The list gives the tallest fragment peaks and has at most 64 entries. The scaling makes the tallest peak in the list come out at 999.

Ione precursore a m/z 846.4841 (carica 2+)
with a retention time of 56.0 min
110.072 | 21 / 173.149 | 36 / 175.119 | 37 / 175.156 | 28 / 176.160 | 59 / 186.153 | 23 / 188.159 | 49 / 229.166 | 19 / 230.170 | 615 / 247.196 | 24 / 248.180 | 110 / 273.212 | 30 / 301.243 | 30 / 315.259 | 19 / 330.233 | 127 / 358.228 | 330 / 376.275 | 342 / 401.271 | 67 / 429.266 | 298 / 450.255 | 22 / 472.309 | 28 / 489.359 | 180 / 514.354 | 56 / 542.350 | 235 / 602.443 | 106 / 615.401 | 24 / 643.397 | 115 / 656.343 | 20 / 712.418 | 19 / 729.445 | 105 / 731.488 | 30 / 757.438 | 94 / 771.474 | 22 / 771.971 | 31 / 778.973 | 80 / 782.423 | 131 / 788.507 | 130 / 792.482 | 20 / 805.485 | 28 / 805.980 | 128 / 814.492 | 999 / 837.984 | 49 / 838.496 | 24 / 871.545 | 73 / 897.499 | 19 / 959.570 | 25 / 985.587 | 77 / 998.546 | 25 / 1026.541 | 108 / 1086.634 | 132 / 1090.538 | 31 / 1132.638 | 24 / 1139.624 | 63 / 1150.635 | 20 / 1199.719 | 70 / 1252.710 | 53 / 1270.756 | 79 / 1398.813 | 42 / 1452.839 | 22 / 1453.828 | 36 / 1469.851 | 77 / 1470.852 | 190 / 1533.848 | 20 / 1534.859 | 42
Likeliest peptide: (tmt)-QALTNM(ox)GEILK(tmt)
Match probability: 0.99
Other candidates: nothing close
PTMs: a TMT 6/10/11-plex tag on the N-terminus, oxidation on M6 and a TMT 6/10/11-plex tag on K11 | Elemental formula: C68[13C]8H132N16[15N]2O22S | Backbone bonds with an ion: 10 of 10 | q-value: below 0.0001 | Source protein: 2-iminobutanoate/2-iminopropanoate deaminase (LOC100147364, F7A6J6) | Protein positions: 57-67 | Species: Equus caballus | Order not fixed by the main ion series: none
Ion assignments: 376.275: y1, 489.359: y2, 602.443: y3, 731.488: y4, 788.507: y5, 1150.635: y8, 358.228: b1, 429.266: b2, 542.350: b3, 643.397: b4, 757.438: b5, 1090.538: b8, 771.474: y5-NH3, 871.545: y6-CH4SO, 985.587: y7-CH4SO, 1086.634: y8-CH4SO, 1199.719: y9-CH4SO, 1270.756: y10-CH4SO, 897.499: b7-CH4SO, 1026.541: b8-CH4SO, 1139.624: b9-CH4SO, 1252.710: b10-CH4SO, 330.233: a1, 401.271: a2, 514.354: a3, 615.401: a4, 729.445: a5, 814.492: p-CH4SO²⁺, 837.984: p-NH3²⁺, 230.170: whole tag

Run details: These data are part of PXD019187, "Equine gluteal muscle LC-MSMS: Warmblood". The origin of the sample is Equus caballus. Conditions of this sample: strain: Warmblood; material: gluteus medius muscle; mixed groups: myofibrillar myopathy and control horses in one TMT10 set; extract: RIPA buffer protein extract, tryptic peptides. Protease: trypsin. Note that the instrument was Q Exactive HF.